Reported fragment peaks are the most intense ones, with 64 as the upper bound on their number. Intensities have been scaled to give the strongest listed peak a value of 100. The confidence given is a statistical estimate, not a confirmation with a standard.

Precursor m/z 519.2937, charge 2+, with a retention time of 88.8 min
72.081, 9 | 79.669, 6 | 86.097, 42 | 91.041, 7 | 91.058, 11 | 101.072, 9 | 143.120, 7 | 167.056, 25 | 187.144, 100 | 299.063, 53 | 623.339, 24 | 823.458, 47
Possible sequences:
1. TISIGMFLR | 90%
PTMs: none
Theoretical neutral mass: 1036.5739 Da
Explained intensity: 63%
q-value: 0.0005
Order taken from the database: T1-I2, S3-I4, G5-R9
Interpreted peaks: 86.097 -> L/I immonium | 187.144 -> a2 | 623.339 -> y5 | 823.458 -> y7

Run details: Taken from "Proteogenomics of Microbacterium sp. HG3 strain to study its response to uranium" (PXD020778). Sample from Microbacterium sp. Sample details: strain: HG3. Proteins were subjected to digestion with trypsin. The measurements were made on Q Exactive HF.